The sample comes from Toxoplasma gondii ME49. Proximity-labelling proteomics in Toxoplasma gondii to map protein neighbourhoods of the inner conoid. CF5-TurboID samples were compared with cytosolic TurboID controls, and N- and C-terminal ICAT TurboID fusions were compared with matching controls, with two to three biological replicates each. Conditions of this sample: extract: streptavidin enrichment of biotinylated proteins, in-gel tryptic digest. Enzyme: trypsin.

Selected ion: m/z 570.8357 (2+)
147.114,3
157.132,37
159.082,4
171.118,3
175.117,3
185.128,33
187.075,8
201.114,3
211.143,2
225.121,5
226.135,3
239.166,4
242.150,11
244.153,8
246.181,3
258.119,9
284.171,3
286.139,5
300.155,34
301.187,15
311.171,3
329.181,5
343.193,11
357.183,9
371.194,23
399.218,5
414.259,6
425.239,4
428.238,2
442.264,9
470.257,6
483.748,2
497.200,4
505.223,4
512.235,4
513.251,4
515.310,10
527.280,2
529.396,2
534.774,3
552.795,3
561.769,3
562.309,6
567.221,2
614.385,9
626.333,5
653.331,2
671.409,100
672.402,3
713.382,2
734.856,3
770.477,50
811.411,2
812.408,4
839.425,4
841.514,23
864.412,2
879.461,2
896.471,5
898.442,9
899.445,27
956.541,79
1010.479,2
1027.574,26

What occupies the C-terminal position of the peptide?
The residue is lysine (K).

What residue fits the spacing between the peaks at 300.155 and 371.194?
With a residue mass of 71.037, alanine (A) matches the gap of 71.039.

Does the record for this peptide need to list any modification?
None to report.

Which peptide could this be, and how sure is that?
LADAVGVTLGPK
Confidence in the match: high, 99%

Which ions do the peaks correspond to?
y7 671.409; y10 956.541; y8 770.477; a2 157.132; b3 300.155; b2 185.128; y11 1027.574; b4 371.194; y9 841.514; y3 301.187; y5 515.310; y6 614.385; a5 442.264; b5 470.257; int(DAV) 286.139; y1 147.114; b6 527.280

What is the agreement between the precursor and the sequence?
The calculated value is m/z 570.8348, and the resulting error is +1.6 ppm.